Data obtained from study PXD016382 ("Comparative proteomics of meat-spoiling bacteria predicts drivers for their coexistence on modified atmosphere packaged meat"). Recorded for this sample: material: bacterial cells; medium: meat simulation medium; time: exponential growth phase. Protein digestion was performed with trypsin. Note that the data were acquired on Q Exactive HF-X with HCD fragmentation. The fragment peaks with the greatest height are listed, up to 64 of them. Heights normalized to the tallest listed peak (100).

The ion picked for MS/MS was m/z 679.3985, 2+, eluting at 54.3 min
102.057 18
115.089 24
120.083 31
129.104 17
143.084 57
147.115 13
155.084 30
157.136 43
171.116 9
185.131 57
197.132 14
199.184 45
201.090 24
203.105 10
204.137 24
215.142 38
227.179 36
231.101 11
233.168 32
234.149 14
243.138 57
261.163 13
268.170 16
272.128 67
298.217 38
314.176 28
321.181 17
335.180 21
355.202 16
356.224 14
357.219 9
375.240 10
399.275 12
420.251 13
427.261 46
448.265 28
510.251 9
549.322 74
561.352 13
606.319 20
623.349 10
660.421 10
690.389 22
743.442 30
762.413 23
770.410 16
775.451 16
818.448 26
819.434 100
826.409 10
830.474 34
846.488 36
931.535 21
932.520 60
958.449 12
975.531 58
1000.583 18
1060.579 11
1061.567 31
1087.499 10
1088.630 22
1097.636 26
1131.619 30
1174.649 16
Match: LLAELQTDVSLR
Estimated confidence: very strong
Runners-up: none close
Modified residues: none | Calculated monoisotopic mass: 1356.7613 Da | Mass error: +15.6 ppm | Bond coverage: 6 of 11 | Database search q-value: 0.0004 | Species: Brochothrix thermosphacta | Measured neutral mass: 1356.782 Da | Order taken from the database: T7-V9, S10-R12
Peak annotations:
102.057 18 immonium E
115.089 24 ?
120.083 31 ?
129.104 17 ?
143.084 57 ?
147.115 13 ?
155.084 30 ?
157.136 43 ?
171.116 9 ?
185.131 57 ?
197.132 14 ?
199.184 45 a2
201.090 24 ?
203.105 10 ?
204.137 24 ?
215.142 38 ?
227.179 36 b2
231.101 11 ?
233.168 32 ?
234.149 14 ?
243.138 57 ?
261.163 13 ?
268.170 16 ?
272.128 67 ?
298.217 38 b3
314.176 28 ?
321.181 17 ?
335.180 21 ?
355.202 16 ?
356.224 14 ?
357.219 9 ?
375.240 10 y3
399.275 12 ?
420.251 13 ?
427.261 46 b4
448.265 28 ?
510.251 9 ?
549.322 74 ?
561.352 13 ?
606.319 20 ?
623.349 10 ?
660.421 10 ?
690.389 22 y6
743.442 30 ?
762.413 23 ?
770.410 16 ?
775.451 16 ?
818.448 26 y7
819.434 100 ?
826.409 10 ?
830.474 34 ?
846.488 36 ?
931.535 21 y8
932.520 60 ?
958.449 12 ?
975.531 58 ?
1000.583 18 ?
1060.579 11 y9
1061.567 31 ?
1087.499 10 ?
1088.630 22 ?
1097.636 26 ?
1131.619 30 y10
1174.649 16 ?
Probably mixed in: AILELGGVADVSSK [z=2] - y1 147.12, b2 185.13, y2 234.15, y3 321.18, y4 420.25, y6 606.32, y8 762.41, y9 819.43, y10 932.52, y11 1061.57, y12 1174.65